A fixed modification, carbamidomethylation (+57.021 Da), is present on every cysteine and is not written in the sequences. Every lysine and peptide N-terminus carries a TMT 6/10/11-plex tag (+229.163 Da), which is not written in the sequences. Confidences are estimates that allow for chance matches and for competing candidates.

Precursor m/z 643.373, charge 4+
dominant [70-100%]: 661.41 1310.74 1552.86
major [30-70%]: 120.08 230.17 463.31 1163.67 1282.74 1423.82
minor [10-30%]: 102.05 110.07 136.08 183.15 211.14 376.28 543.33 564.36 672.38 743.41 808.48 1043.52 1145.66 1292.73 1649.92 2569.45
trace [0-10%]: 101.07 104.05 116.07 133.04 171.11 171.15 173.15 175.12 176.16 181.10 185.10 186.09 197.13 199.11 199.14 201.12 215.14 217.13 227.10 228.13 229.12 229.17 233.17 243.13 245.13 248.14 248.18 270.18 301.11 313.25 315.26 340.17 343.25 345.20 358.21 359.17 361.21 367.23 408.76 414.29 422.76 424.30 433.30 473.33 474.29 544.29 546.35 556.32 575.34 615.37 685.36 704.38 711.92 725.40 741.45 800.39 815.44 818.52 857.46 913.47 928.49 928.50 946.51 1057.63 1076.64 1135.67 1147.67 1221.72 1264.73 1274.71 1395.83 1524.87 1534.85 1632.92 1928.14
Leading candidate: DKISSSSFIEPIFPTSK
ID confidence: almost certain
Mods: only the fixed ones; Molecular formula: C110[13C]12H195N22[15N]3O34; Backbone bonds with an ion: 12 of 16; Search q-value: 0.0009
Identified fragments:
mz,ion
102.05,immonium E
120.08,immonium F
171.11,internal PT-CO
181.10,internal PT-H2O
183.15,internal PI-CO
199.11,internal PT
201.12,internal IS
211.14,internal PI
215.14,internal IE-CO
217.13,internal FP-CO
227.10,internal EP
230.17,tag ion
243.13,internal IE
245.13,internal FP
345.20,b1
358.21,internal PIF
376.28,y1
463.31,y2
546.35,y3-H2O
564.36,y3
661.41,y4
808.48,y5
1076.64,b6
1135.67,a7
1145.66,b7-H2O
1163.67,b7
1282.74,a8
1292.73,b8-H2O
1310.74,b8
1395.83,a9
1423.82,b9
1524.87,a10
1534.85,b10-H2O
1552.86,b10
1649.92,b11

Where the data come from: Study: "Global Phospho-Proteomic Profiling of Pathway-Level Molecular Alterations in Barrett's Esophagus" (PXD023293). Sample source (organism): Homo sapiens. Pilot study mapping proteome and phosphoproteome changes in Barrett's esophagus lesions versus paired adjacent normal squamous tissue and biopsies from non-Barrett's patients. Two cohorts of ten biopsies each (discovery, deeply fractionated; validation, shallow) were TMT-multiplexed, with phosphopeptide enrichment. Sample conditions: material: esophageal biopsy; multiplexed: Barrett's esophagus, paired adjacent normal and non-Barrett's control biopsies. Digestion: trypsin. The instrument in this experiment was Q Exactive HF-X. Peaks come from MaxQuant's processed lists, in which most multiply charged fragments are given as 1+.